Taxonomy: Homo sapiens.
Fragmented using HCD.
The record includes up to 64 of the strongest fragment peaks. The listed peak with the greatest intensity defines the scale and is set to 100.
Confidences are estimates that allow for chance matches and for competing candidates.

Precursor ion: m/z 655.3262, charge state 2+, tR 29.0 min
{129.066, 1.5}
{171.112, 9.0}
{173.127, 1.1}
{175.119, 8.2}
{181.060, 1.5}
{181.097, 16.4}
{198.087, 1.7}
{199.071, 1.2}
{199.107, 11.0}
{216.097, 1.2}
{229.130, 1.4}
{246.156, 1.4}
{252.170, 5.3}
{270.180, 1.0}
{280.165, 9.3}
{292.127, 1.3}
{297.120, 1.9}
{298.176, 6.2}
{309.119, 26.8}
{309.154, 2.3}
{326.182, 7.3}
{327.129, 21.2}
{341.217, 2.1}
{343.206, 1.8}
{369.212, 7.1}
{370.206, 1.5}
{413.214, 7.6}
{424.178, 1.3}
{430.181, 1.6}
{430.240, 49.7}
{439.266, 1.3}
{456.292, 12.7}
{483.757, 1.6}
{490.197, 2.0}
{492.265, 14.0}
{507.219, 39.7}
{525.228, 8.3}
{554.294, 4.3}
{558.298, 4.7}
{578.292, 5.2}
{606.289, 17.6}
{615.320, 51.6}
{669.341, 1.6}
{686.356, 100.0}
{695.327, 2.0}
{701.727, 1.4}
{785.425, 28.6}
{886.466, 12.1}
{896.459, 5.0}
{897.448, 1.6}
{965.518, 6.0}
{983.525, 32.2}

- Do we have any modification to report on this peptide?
  Yes. What should be reported: cyclisation to pyroglutamate on the N-terminus.

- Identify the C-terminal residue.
  Arginine, i.e. R.

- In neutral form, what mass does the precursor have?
  Multiplying (m/z − 1.00728) by 2 gives a neutral mass of 1308.638 Da.

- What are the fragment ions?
  y7 (686.36) | y6 (615.32) | y4 (430.24) | b5-18 (507.22) | y10 (983.53) | y8 (785.43) | b3-18 (309.12) | b3 (327.13) | b6-18 (606.29) | int. PT-18 (181.10) | y10^2+ (492.27) | y9 (886.47) | int. PT (199.11) | int. PTV-18 (280.17) | int. VA (171.11) | b5 (525.23) | y1 (175.12) | y4-17 (413.21) | int. PTVA (369.21) | int. PTV (298.18) | y10-18 (965.52) | y5 (558.30) | int. PTVAGQ (554.29) | b7 (695.33) | int. SQ-18 (198.09) | y10-17^2+ (483.76) | b2-18 (181.06) | int. AG (129.07) | y2 (246.16) | y2-17 (229.13) | b4 (424.18) | int. SQ (216.10) | b2 (199.07)

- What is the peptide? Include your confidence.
  [Gln->pyro-Glu]-QSQPTVAGQPSAR, near certain